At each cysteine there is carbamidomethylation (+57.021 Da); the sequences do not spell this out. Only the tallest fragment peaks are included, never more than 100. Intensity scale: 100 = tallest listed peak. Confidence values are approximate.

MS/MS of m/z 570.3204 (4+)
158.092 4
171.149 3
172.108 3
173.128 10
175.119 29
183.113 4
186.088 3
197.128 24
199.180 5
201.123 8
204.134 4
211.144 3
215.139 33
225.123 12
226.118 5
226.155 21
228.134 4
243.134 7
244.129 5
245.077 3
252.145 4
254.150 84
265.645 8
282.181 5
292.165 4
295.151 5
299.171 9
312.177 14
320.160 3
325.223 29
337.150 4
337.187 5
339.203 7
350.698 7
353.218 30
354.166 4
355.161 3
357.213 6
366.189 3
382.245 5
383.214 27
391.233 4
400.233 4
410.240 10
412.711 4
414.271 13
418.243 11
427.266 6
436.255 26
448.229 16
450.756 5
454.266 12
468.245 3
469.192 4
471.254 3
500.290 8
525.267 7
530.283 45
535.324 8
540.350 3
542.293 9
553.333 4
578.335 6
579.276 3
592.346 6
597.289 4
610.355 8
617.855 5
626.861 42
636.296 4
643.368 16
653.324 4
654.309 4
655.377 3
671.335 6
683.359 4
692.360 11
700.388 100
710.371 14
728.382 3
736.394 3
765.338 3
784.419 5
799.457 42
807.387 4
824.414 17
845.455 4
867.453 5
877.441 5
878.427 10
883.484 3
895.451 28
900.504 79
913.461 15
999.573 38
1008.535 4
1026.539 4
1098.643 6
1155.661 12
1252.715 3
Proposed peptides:
1. ELEDKINALPGVVTVGLFAHR	99%
Modified residues: none
Molecular formula: C103H168N28O30
Theoretical neutral mass: 2277.2481 Da
Mass error: +1.9 ppm
Matched intensity: 75%
Bond coverage: 15 of 20
Order taken from the database: E1-L2, E3-I6, N7-A8
Matched peaks: 158.092 y1-NH3, 173.128 int. VT-CO, 175.119 y1, 183.113 int. VT-H2O, 186.088 int. NA, 201.123 int. VT, 211.144 int. LP, 215.139 a2, 225.123 b2-H2O, 228.134 int. IN, 243.134 b2, 244.129 int. DK, 245.077 int. ED, 254.150 int. PGV, 265.645 y4^2, 282.181 int. ALP, 295.151 y2-NH3, 299.171 int. INA, 312.177 y2, 339.203 int. ALPG, 350.698 y6^2, 353.218 int. PGVV, 354.166 b3-H2O, 357.213 int. DKI, 366.189 y3-NH3, 383.214 y3, 400.233 y7^2, 412.711 b7-H2O^2, 418.243 y12^3, 427.266 int. KINA, 448.229 b8-H2O^2, 450.756 y8^2, 454.266 int. PGVVT, 469.192 b4-H2O, 471.254 int. DKIN, 500.290 y9^2, 530.283 y4, 553.333 int. PGVVTV, 578.335 y11^2, 597.289 b5-H2O, 617.855 y12-H2O^2, 626.861 y12^2, 643.368 y5, 683.359 y6-NH3, 700.388 y6, 710.371 b6-H2O, 728.382 b6, 799.457 y7, 824.414 b7-H2O, 883.484 y8-NH3, 895.451 b8-H2O, 900.504 y8, 913.461 b8, 999.573 y9, 1008.535 b9-H2O, 1026.539 b9, 1098.643 y10, 1155.661 y11, 1252.715 y12

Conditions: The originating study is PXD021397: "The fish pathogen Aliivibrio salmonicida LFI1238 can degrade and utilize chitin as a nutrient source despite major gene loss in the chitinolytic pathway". Taxon: Aliivibrio salmonicida LFI1238. The protease here was trypsin. Spectra were acquired by HCD fragmentation; the instrument was Q Exactive.